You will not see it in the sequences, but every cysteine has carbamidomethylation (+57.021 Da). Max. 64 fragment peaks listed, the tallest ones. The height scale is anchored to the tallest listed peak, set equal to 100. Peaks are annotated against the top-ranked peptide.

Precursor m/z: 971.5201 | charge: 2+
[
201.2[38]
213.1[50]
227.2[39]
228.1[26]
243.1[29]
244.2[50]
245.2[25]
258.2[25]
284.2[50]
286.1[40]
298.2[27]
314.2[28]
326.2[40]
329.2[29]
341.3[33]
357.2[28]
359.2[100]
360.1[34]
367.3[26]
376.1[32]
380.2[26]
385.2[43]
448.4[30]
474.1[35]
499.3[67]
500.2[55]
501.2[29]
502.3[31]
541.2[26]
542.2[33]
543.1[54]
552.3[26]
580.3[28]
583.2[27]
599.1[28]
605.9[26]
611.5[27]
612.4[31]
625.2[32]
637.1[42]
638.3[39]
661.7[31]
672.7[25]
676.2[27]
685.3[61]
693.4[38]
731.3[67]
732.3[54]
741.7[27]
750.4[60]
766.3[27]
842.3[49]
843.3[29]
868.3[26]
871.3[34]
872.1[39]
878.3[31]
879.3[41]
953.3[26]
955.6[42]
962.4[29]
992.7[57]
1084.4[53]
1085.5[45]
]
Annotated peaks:
- 474.1: y4
- 637.1: y5
- 766.3: y6
- 879.3: y7
- 992.7: y8
- 625.2: y10++
- 750.4: y12++
- 871.3: y14++
- 201.2: b2
- 314.2: b3
- 580.3: b5
- 693.4: b6
- 286.1: a3
- 552.3: a5
- 962.4: parent-H2O++
Candidate: SIIEHLEQLLEYGLER - 0.99
Mods: none
Calculated mass: 1941.0207 Da
Precursor mass error: +2.5 ppm
Matched intensity: 23%
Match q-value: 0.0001
Protein match: Galactose-1-phosphate uridylyltransferase (galT, P39575)
Protein positions: 2-17

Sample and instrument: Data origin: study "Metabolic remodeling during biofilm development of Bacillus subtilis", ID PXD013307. Derived from Bacillus subtilis subsp. subtilis NCIB 3610 = ATCC 6051 = DSM 10. Experimental condition: strain: NCIB 3610; material: pellicle biofilm cells; time: 32 h. Proteins were digested with trypsin. MS/MS fragmentation: HCD. Low-resolution MS/MS; allow 0.5 m/z on fragment masses.